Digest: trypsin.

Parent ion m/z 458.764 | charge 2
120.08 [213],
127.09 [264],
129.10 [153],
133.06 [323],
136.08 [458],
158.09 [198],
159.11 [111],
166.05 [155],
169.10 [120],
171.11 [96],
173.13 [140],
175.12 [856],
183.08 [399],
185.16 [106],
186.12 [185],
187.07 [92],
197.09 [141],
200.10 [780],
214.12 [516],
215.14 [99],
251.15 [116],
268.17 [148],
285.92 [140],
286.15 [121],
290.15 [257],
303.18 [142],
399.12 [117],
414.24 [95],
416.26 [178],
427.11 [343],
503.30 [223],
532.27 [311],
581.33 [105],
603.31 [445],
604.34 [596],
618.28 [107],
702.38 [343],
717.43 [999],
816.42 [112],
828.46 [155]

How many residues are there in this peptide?
9 residues in total.

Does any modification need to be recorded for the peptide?
None.

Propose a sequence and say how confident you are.
- AQLTSLGAR 0.99

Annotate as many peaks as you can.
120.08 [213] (none),
127.09 [264] (none),
129.10 [153] (none),
133.06 [323] (none),
136.08 [458] (none),
158.09 [198] (y1-NH3),
159.11 [111] (none),
166.05 [155] (none),
169.10 [120] (none),
171.11 [96] (int LG),
173.13 [140] (none),
175.12 [856] (y1),
183.08 [399] (b2-NH3),
185.16 [106] (none),
186.12 [185] (none),
187.07 [92] (none),
197.09 [141] (none),
200.10 [780] (b2),
214.12 [516] (none),
215.14 [99] (int LT),
251.15 [116] (none),
268.17 [148] (none),
285.92 [140] (none),
286.15 [121] (y3-NH3),
290.15 [257] (none),
303.18 [142] (y3),
399.12 [117] (none),
414.24 [95] (none),
416.26 [178] (none),
427.11 [343] (none),
503.30 [223] (none),
532.27 [311] (none),
581.33 [105] (none),
603.31 [445] (none),
604.34 [596] (y6),
618.28 [107] (none),
702.38 [343] (none),
717.43 [999] (y7),
816.42 [112] (none),
828.46 [155] (y8-NH3)
Probable co-eluting peptide: VNVALEDR [z=2] - b2 (214.12) | y2 (290.15) | y4 (532.27) | y5 (603.31) | y6 (702.38) | y7 (816.42)